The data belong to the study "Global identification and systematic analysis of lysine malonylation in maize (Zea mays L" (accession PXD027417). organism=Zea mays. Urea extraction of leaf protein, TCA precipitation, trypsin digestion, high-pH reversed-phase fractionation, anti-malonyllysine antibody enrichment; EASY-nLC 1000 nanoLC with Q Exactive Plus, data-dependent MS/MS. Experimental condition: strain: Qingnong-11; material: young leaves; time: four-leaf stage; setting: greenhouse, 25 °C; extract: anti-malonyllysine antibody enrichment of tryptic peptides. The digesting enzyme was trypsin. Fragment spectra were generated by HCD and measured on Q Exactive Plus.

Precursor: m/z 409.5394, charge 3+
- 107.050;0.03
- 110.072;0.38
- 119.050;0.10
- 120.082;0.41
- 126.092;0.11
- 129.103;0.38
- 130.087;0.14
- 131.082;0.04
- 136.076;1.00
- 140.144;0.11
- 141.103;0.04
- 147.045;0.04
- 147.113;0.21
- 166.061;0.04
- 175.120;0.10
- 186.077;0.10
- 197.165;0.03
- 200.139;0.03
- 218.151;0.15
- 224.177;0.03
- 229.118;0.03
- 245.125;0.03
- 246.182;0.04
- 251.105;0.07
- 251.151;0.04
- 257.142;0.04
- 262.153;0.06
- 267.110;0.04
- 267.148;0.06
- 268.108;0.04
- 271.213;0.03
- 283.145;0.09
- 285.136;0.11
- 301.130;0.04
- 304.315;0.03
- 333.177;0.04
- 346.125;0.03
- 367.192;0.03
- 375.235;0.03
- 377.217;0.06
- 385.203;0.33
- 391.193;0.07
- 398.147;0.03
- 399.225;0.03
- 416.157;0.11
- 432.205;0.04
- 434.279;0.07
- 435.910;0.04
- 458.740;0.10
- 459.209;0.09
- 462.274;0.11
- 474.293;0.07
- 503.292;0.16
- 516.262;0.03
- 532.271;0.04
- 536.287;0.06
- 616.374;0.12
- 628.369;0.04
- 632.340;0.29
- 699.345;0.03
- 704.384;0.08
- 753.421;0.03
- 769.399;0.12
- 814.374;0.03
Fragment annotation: y_1 = 175.120, y_2 = 262.153, y_3 = 375.235, y_4 = 503.292, y_5 = 632.340, y_6 = 769.399, y_6++ = 385.203, y_6+++ = 257.142, y_7++ = 458.740, y_8++ = 532.271, y_2-NH3 = 245.125, a_2 = 283.145, int(HE) = 267.110, int(FH) = 285.136, int(FFH) = 432.205, imm. H = 110.072, imm. F = 120.082, imm. Y = 136.076
Hits:
- YFFHEQISR (0.99)
PTMs: none; Precursor mass error: +6.8 ppm; Bond coverage: 8 of 8; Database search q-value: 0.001; Neutral mass: 1225.596 Da